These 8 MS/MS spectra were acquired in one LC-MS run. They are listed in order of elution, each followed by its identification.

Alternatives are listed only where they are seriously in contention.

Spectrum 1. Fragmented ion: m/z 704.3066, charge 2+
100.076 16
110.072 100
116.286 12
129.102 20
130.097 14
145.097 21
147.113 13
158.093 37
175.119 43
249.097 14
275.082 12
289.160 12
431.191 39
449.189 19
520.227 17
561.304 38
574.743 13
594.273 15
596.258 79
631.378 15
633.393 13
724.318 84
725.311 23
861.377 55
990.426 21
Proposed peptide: ATSGTEHQFC(cam)GGR
Certainty: confident
Error: -0.8 ppm
Order taken from the database: A1-S3, G4-T5
What each peak is:
immonium H	110.07
a2	145.10
y1-NH3	158.09
y1	175.12
int. C(cam)GG	275.08
y3	289.16
y7 2+	431.19
y4	449.19
y10 2+	574.74
y5	596.26
y6	724.32
y7	861.38
y8	990.43

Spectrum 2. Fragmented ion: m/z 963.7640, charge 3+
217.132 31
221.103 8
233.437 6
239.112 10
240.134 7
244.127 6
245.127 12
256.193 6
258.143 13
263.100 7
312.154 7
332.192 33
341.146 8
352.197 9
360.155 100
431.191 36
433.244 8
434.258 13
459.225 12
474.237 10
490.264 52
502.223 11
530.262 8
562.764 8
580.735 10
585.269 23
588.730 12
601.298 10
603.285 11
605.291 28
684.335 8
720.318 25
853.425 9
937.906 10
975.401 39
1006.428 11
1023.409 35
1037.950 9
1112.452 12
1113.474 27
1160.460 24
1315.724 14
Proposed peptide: VPFDAATLHTSTAM(ox)AAQHGMDDDGTGQK
Certainty: probable
Error: -0.1 ppm
Order taken from the database: V1-D4, T7-L8, H9-Q17, G19-D21, G26-K28
What each peak is:
y2-NH3	258.14
y3	332.19
int. TLH	352.20
int. PFD	360.16
int. PFDA	431.19
y4	433.24
b4	459.23
y5	490.26
b5	530.26
y11 2+	580.74
b6	601.30
y6	605.29
b7-H2O	684.34
y7	720.32
y10	1023.41
y20 2+	1037.95
y11	1160.46

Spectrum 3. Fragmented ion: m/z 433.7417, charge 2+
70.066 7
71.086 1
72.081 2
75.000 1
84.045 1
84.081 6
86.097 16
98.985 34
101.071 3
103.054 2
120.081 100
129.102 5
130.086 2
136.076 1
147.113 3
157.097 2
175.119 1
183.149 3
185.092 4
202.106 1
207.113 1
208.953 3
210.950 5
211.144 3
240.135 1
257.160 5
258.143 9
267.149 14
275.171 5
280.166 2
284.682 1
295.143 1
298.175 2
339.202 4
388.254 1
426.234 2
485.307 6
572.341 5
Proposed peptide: FFSPLQK
Certainty: confident
Error: -1.1 ppm
Order taken from the database: none
What each peak is:
immonium P	70.07
immonium Q-NH3	84.05
immonium K-NH3	84.08
immonium L/I	86.10
immonium Q	101.07
immonium F	120.08
y1-H2O	129.10
y1-NH3	130.09
y1	147.11
int. SP-CO	157.10
int. PL-CO	183.15
int. SP	185.09
int. PL	211.14
y2-H2O	257.16
y2-NH3	258.14
a2	267.15
y2	275.17
int. SPL-H2O	280.17
b2	295.14
int. SPL	298.18
int. PLQ	339.20
y3	388.25
int. SPLQ	426.23
y4	485.31
y5	572.34

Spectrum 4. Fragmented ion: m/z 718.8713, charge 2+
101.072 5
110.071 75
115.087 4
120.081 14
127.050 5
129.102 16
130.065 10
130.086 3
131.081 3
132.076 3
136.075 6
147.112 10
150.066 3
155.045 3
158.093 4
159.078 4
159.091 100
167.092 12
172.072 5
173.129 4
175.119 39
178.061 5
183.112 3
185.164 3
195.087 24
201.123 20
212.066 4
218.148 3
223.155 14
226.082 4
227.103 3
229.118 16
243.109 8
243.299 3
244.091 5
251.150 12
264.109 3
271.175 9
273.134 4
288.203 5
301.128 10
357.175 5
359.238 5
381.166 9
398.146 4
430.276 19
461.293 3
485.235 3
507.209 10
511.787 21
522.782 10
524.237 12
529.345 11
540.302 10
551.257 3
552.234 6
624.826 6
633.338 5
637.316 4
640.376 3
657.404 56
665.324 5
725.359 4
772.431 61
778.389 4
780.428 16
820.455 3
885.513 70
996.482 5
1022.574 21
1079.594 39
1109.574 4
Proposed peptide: GNWGHLDQVAALR
Certainty: confident
Error: -2.8 ppm
Order taken from the database: G1-N2
What each peak is:
immonium Q	101.07
immonium H	110.07
b2-NH3	155.05
y1-NH3	158.09
immonium W	159.09
int. GH-CO	167.09
b2	172.07
y1	175.12
int. GH	195.09
int. LD-CO	201.12
int. HL-CO	223.16
int. LD	229.12
int. DQ	244.09
int. HL	251.15
y2-NH3	271.18
int. NW-CO	273.13
y2	288.20
int. NW	301.13
int. LDQ	357.18
y3	359.24
int. WGH	381.17
b4-NH3	398.15
y4	430.28
y9 2+	511.79
a5	524.24
y5	529.35
y10 2+	540.30
b5	552.23
y11-NH3 2+	624.83
y11 2+	633.34
y6-NH3	640.38
y6	657.40
y7	772.43
y8	885.51
y9	1022.57
y10	1079.59

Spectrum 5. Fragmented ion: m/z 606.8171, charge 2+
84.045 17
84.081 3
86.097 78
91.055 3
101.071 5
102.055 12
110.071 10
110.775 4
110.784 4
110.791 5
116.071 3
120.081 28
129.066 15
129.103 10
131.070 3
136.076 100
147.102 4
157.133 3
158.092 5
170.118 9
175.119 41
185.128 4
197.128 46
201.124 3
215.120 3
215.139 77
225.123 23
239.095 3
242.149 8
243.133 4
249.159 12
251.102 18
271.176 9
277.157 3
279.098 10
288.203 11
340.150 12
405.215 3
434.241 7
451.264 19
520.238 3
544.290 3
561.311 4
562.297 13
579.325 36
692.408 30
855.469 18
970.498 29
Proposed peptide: EIDYIQYLR
Certainty: confident
Error: +0.8 ppm
Order taken from the database: E1-I2
What each peak is:
immonium E-H2O	84.05
immonium L/I	86.10
immonium Q	101.07
a1	102.06
immonium Y	136.08
y1-NH3	158.09
y1	175.12
a2	215.14
b2-H2O	225.12
int. IQ	242.15
b2	243.13
int. YI-CO	249.16
int. DY-CO	251.10
y2-NH3	271.18
int. YI	277.16
int. DY	279.10
y2	288.20
b3-H2O	340.15
int. YIQ	405.22
y3-NH3	434.24
y3	451.26
int. DYIQ	520.24
y4-H2O	561.31
y4-NH3	562.30
y4	579.33
y5	692.41
y6	855.47
y7	970.50

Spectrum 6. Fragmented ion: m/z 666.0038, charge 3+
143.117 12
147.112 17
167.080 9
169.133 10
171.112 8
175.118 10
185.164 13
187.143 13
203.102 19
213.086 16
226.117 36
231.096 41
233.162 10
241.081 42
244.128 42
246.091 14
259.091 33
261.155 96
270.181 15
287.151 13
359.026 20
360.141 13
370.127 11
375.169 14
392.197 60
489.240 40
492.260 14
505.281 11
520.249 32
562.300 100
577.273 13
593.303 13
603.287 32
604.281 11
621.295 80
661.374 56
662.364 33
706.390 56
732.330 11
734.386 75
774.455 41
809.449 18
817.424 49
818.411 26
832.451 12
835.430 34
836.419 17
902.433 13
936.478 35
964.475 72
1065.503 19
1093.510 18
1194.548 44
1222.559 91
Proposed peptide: FRSETITEEELVGLMNK
Certainty: confident
Error: -4.4 ppm
Order taken from the database: F1-E4
What each peak is:
int. GL-CO	143.12
y1	147.11
int. GL	171.11
int. ET-CO	203.10
int. ET-H2O	213.09
int. ET	231.10
int. EE-H2O	241.08
y2-NH3	244.13
int. MN	246.09
int. EE	259.09
y2	261.16
int. LVG	270.18
b2-NH3	287.15
int. TEE	360.14
y3-NH3	375.17
y3	392.20
a4	492.26
y4	505.28
b4	520.25
y5	562.30
a5	593.30
b5-H2O	603.29
b5-NH3	604.28
b5	621.30
y6	661.37
a6	706.39
b6	734.39
y7	774.46
b7-H2O	817.42
b7-NH3	818.41
b7	835.43
a8	936.48
b8	964.48
b9	1093.51
b10	1222.56

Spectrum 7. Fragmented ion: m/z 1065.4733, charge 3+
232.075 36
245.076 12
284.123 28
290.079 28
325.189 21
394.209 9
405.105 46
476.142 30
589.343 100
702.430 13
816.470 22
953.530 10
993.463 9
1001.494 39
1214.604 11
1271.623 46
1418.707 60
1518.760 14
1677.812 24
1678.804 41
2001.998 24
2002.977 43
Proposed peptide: AC(cam)EDIDEC(cam)SLPNIC(cam)VFGTC(cam)HNLPGLFR
Certainty: probable
Error: -3.4 ppm
Order taken from the database: A1-C2, E3-D4, I5-L10, P11-I13, C14-V15, T18-C19, P23-R27
What each peak is:
b2	232.08
int. ED	245.08
int. C(cam)E	290.08
int. LPN	325.19
int. C(cam)ED	405.11
b4	476.14
y5	589.34
y6	702.43
y7	816.47
y8	953.53
y17 2+	1001.49
y10	1214.60
y11	1271.62
y12	1418.71
y14	1677.81
y14 isotope	1678.80
y17	2002.00

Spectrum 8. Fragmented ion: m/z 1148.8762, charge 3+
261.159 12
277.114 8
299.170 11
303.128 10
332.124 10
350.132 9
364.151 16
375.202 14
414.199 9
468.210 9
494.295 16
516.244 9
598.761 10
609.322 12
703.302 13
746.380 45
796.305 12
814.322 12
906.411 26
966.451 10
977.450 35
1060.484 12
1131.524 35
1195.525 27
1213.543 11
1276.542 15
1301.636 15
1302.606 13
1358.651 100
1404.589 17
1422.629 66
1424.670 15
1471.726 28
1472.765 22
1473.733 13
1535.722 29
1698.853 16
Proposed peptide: LDTNSDGQLDFSEFLNLIGGLAM(ox)AC(cam)HDSFLK
Certainty: probable
Error: +1.6 ppm
Order taken from the database: L1-L17, I18-L21, A22-M23, S28-K31
What each peak is:
int. FL	261.16
int. GQL	299.17
int. TNS	303.13
int. DFS-H2O	332.12
int. DFS	350.13
int. FSE	364.15
int. FLN	375.20
int. DGQL	414.20
y4	494.30
y5	609.32
y6	746.38
b8-NH3	814.32
y7	906.41
y8	977.45
y9-CH4SO	1060.48
y10-CH4SO	1131.52
y10	1195.53
b12-NH3	1276.54
y13-CH4SO	1358.65
b13-H2O	1404.59
y14-CH4SO	1471.73
y14	1535.72
y16-CH4SO	1698.85

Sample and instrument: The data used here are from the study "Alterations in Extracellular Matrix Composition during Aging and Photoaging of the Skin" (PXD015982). This one is from Homo sapiens. The study examines how intrinsic aging and photoaging change the proteomic composition of the human dermal extracellular matrix. Skin from six donors in two groups (likely young and aged) was sampled at the hip, the inner arm (sun-protected) and the forearm (sun-exposed). Each sample was split into sequential cellular, soluble ECM and insoluble ECM fractions, which were analysed separately. Sample details: material: skin, forearm (sun-exposed); extract: cellular fraction (NaCl/CHAPS). Digest: trypsin. The experiment used LTQ Orbitrap Velos as its mass spectrometer.